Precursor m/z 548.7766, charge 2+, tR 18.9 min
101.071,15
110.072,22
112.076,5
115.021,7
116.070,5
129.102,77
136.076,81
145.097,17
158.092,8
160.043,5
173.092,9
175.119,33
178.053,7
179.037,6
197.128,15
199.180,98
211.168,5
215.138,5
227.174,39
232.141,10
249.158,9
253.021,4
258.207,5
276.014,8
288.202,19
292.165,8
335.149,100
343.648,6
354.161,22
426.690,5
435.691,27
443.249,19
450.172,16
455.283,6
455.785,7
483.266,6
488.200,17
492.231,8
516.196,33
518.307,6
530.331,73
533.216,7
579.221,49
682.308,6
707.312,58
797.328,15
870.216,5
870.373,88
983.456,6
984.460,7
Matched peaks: y2 = 335.149; a2 = 199.180; y6 = 870.373; immonium Y = 136.076; y5 = 707.312; y4 = 579.221; b2 = 227.174; y1 = 175.119; y6++ = 435.691; y5++ = 354.161; y3 = 450.172; y7++ = 492.231; internal YK = 292.165; y1-NH3 = 158.092; y7 13C = 984.460; y7 = 983.456; y6-H2O++ = 426.690
Top candidate: LLYKEDC(+57.02)R
Match probability: 0.99
Next best: none close
Formula: C47H77N13O15S; Calculated mass: 1095.5383 Da; Error: +0.3 ppm; Intensity explained: 59%; Bond coverage: 7 of 7; Measured neutral mass: 1095.539 Da

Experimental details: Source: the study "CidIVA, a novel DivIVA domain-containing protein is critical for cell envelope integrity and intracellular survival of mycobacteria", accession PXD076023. Recorded for this sample: organism: Mycobacterium smegmatis; material: cell lysate immunoprecipitate; treatment: anti-FLAG pull-down; time: 12 h growth. The peptides result from digestion with trypsin. Acquired on orbitrap with HCD.